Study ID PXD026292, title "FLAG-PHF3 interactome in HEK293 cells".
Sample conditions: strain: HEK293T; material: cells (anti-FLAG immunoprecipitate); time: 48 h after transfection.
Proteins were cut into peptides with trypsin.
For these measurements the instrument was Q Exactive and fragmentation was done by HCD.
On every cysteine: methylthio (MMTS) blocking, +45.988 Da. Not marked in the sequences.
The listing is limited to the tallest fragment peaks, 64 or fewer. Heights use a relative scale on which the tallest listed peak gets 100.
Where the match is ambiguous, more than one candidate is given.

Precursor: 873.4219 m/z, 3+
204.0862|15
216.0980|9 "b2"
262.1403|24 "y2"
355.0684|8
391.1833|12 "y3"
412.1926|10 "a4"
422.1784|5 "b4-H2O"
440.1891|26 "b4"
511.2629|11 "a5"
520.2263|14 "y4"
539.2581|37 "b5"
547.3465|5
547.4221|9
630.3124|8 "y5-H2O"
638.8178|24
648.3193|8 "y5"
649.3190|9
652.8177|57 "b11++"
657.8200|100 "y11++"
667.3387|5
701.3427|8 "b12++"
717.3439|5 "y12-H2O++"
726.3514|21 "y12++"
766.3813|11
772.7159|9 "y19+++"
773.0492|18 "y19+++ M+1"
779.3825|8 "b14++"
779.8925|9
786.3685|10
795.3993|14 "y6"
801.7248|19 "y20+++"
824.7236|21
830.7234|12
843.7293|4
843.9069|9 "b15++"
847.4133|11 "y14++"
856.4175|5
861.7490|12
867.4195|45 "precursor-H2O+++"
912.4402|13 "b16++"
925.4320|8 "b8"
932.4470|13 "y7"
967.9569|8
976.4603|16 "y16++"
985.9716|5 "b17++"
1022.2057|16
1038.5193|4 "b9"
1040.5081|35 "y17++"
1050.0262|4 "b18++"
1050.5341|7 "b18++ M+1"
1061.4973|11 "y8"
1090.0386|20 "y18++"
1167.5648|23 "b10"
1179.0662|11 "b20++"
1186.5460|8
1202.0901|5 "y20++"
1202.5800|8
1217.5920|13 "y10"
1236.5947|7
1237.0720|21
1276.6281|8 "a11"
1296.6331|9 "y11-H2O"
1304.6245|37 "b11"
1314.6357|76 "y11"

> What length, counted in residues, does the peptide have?
Residue count: 22.

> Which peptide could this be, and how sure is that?
TNSHVKEELEHPGVEHFKEEDK [confident]